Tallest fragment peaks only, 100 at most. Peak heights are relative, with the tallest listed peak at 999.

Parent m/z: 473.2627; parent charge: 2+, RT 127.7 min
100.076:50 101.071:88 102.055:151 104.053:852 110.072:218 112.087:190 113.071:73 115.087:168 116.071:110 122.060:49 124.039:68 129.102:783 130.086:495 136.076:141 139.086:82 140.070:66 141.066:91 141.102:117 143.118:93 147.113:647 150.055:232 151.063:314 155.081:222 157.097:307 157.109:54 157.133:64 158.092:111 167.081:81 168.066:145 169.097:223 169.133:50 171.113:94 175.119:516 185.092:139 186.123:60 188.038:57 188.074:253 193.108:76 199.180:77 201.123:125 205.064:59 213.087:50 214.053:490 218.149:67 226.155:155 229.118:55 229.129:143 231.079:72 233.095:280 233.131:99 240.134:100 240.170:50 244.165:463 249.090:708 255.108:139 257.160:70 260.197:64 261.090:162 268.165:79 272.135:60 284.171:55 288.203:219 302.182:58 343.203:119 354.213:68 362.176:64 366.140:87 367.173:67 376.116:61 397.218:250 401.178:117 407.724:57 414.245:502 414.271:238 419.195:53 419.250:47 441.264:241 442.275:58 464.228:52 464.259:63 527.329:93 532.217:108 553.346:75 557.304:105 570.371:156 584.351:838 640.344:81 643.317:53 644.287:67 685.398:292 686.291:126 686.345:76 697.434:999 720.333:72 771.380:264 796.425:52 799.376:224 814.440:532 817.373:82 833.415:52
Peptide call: TM[+15.9949]IGLPAAR, firm, 99%
Modifications: oxidation on M2; Elemental formula: C40H72N12O12S; Theoretical neutral mass: 944.5113 Da; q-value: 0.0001; Neutral mass: 944.511 Da; Residues whose order the peaks leave open: T1-M2, P6-A8
Ion assignments:
697.434: y7
104.053: imm M
584.351: y6
249.090: b2
175.119: y1
414.245: y4
397.218: y4-NH3
441.264: parent-CH4SO^2+
112.087: imm R-NH3
229.129: y2-NH3
185.092: b2-CH4SO
158.092: y1-NH3
240.134: int(PAA)
527.329: y5
268.165: int(GLP)
231.079: b2-H2O
362.176: b3
464.259: parent-H2O^2+
157.109: y1-H2O
419.195: b4
Likely interfering peptide: MEDRPGLK, charge 2, m/z 473.25; its peaks: y1 147.113, y2 260.197, b2 261.090, b3 376.116, y4 414.271, b4 532.217, y5 570.371, y6 685.398, b6 686.291, b7 799.376, y7 814.440

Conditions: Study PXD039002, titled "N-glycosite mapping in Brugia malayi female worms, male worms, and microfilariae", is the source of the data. The origin of the sample is Brugia malayi. The protease here was trypsin. The measurements were made on Q Exactive.